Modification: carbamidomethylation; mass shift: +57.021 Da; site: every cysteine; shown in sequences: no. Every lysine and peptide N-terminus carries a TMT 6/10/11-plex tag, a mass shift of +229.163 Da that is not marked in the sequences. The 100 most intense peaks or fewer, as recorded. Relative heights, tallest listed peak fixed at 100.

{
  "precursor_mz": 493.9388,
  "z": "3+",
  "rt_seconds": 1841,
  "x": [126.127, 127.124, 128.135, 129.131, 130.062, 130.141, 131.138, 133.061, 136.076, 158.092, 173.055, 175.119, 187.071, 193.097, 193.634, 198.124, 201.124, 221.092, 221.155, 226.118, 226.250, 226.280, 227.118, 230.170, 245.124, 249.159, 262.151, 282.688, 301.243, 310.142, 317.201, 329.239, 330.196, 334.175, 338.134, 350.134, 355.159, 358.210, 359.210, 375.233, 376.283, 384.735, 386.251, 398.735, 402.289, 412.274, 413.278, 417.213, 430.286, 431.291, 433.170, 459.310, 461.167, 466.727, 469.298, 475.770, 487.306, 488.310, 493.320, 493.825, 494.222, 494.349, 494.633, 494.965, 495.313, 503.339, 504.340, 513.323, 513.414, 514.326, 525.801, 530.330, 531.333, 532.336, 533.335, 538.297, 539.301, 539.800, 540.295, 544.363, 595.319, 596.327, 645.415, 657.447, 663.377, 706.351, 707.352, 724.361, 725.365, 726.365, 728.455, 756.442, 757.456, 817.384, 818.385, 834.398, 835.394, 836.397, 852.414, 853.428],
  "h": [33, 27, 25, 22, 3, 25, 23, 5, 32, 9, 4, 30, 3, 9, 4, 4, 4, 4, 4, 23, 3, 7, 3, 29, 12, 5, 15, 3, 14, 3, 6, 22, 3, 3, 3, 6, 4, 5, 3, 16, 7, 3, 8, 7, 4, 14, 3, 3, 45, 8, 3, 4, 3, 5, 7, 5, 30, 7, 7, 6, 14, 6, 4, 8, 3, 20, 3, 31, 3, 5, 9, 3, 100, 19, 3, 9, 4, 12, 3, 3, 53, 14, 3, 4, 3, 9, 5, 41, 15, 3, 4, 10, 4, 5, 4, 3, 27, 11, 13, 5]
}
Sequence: VTTPQEGYISR - firm, 99%
Formula: C62[13C]4H107N16[15N]O21 | Error: +0.9 ppm | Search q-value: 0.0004 | Source protein: Protein MON2 homolog (MON2, Q7Z3U7) | Residues: 1595-1605 | Taxon: Homo sapiens | Stretches of unproven order: none
Fragment annotation:
531.333,b3
595.319,y5
430.286,b2
724.361,y6
126.127,reporter ion
136.076,imm(Y)
513.323,b3-H2O
175.119,y1
230.170,intact tag
127.124,reporter ion
835.394,y7-NH3
128.135,reporter ion
130.141,reporter ion
226.118,int. PQ
131.138,reporter ion
129.131,reporter ion
329.239,b1
503.339,a3
532.336,b3 isotope
375.233,y3
262.151,y2
725.365,y6 isotope
596.327,y5 isotope
412.274,b2-H2O
301.243,a1
852.414,y7
245.124,y2-NH3
836.397,y7-NH3 isotope
756.442,b5
538.297,y4
706.351,y6-H2O
193.097,int. GY-CO
158.092,y1-NH3
431.291,b2 isotope
350.134,int. EGY
514.326,b3-H2O isotope
466.727,y8-NH3^2+
707.352,y6-H2O isotope
358.210,y3-NH3
198.124,int. PQ-CO
402.289,a2
355.159,int. PQE
201.124,int. IS
221.092,int. GY
539.301,y4 isotope
504.340,a3 isotope
533.335,b3 2nd isotope
413.278,b2-H2O isotope
187.071,int. EG
726.365,y6 2nd isotope
334.175,int. GYI

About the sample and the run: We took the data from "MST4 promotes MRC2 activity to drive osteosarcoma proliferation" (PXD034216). The sample derives from Homo sapiens. Sample details: strain: SaOS-2; material: osteosarcoma cells; tmt mix: MST4 overexpression and empty vector control, three replicates each. Peptides were produced with trypsin as the protease. Acquired on Orbitrap Fusion with HCD.